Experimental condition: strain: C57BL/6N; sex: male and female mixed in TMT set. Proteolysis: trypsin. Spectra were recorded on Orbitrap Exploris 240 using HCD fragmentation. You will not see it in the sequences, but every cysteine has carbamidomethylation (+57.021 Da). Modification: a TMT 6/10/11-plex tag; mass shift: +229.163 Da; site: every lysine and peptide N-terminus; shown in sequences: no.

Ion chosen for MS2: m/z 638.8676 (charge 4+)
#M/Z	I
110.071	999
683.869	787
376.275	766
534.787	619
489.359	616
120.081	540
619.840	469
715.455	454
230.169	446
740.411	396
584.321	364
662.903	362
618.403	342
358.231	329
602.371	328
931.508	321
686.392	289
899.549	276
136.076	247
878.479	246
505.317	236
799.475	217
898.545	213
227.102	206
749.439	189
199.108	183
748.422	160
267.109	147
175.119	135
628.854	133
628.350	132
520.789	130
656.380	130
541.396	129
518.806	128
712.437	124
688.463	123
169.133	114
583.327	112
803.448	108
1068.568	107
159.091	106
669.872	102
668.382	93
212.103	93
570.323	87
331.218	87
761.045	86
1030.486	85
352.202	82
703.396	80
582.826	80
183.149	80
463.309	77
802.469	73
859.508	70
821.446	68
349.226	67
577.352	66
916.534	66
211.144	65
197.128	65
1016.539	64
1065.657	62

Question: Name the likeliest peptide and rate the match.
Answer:
  TPFQVEHVAQLLTGSPELK 0.99

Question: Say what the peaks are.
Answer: 110.071 is imm H | 683.869 is b10++ | 376.275 is y1 | 534.787 is b7++ | 489.359 is y2 | 120.081 is imm F | 619.840 is b9++ | 715.455 is y4 | 230.169 is intact tag | 740.411 is b11++ | 584.321 is b8++ | 618.403 is y3 | 358.231 is y4++ | 931.508 is b6 | 227.102 is int(PE) | 199.108 is int(PE-CO) | 267.109 is int(EH) | 1068.568 is b7 | 331.218 is b1 | 703.396 is b4 | 802.469 is b5 | 859.508 is y6 | 349.226 is y4-H2O++ | 916.534 is y15-H2O++

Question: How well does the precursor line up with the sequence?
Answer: The calculated value is m/z 638.8677, and the resulting error is -0.1 ppm.

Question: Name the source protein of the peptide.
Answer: m7GpppX diphosphatase (Dcps, Q9DAR7), residues 86 to 104.

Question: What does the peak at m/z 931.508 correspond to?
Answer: The identity of the m/z 931.508 peak is b6: the first 6 residues (TPFQVE), charge 1+.

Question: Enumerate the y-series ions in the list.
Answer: y1, y2, y3, y4 and y6.